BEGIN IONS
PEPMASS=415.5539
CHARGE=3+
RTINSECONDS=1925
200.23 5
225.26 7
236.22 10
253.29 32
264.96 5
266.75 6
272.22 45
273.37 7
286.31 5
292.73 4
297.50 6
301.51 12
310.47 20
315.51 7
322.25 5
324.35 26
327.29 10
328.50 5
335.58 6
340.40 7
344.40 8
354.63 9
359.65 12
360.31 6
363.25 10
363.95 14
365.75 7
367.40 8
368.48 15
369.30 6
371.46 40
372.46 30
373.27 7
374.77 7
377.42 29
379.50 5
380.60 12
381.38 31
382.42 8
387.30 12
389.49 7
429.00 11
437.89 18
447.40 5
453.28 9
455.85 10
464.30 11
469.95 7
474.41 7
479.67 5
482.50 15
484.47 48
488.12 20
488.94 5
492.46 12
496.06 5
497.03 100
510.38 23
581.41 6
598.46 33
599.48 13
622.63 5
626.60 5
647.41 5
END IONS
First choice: DHSGLHNLVPR
Assignment confidence: high
PTMs: none
Formula: C53H85N19O16
Share of listed intensity explained: 52%
Bonds covered: 7 of 10
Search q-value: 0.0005
From protein: Kismet, isoform C (kis, B7Z002)
Residues: 2775-2785
Taxon: Drosophila melanogaster
Neutral mass: 1243.640 Da
Assignments: a2 = 225.26, b2 = 253.29, y2 = 272.22, b3-H2O = 322.25, b6^2 = 324.35, b3 = 340.40, y6^2 = 368.48, y3 = 371.46, b7^2 = 381.38, b8-H2O^2 = 429.00, b8^2 = 437.89, y8^2 = 453.28, y4 = 484.47, y9^2 = 497.03, b5 = 510.38, y5 = 598.46, y5 13C = 599.48, b6 = 647.41

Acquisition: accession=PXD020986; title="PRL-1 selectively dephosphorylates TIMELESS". Biological source: Drosophila melanogaster. Sample details: strain: S2; material: cells, immunoprecipitated gel band. Digestion was done with trypsin. Recorded with CID fragmentation (instrument: LTQ Orbitrap Elite). Expect fragment mass errors of up to 0.5 m/z.